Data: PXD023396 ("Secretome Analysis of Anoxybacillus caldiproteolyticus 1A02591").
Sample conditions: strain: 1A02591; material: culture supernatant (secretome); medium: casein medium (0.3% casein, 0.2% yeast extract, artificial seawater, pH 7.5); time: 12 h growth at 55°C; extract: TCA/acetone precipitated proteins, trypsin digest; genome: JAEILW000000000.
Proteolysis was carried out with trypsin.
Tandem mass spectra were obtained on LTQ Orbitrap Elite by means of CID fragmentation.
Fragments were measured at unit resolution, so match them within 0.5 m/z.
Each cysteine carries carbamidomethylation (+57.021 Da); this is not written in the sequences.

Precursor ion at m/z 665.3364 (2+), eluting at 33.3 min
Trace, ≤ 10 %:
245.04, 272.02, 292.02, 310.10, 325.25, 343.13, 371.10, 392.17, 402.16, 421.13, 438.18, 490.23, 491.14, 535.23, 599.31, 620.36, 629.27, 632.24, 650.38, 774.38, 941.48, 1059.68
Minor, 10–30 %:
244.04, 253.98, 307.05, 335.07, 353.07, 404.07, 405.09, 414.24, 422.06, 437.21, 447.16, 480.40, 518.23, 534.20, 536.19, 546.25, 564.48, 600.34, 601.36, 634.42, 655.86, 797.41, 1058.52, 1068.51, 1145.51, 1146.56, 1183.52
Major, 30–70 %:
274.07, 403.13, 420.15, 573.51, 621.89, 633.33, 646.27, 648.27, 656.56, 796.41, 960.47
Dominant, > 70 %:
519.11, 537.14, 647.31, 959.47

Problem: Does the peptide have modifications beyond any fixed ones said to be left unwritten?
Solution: No, there is none to report.

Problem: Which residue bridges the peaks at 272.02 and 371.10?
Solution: The match is valine (V): gap 99.08, residue mass 99.07.

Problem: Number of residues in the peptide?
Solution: A total of 12 residues.

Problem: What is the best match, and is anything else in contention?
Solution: SPSVYYSGKVDK
Probability: 99%
Alternative assignments: -

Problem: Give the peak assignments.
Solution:
244.04	a3 or y2-H2O
272.02	b3
353.07	b4-H2O
371.10	b4
480.40	y8²⁺
534.20	b5
546.25	y5
573.51	y10²⁺
621.89	y11²⁺
633.33	y6
634.42	y6 iso1
656.56	prec-H2O²⁺
796.41	y7
797.41	y7 iso1
959.47	y8
960.47	y8 iso1
1058.52	y9
1059.68	y9 iso1
1068.51	b10
1145.51	y10
1146.56	y10 iso1
1183.52	b11

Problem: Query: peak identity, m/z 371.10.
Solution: m/z: 371.10 | Ion: b4 | Description: the first 4 residues (SPSV), charge 1+

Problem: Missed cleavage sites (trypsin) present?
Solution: 1 found, after K9.

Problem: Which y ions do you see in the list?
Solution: y5, y6, y7, y8, y9, y10 and y11.

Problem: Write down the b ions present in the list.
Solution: b3, b4, b5, b10 and b11.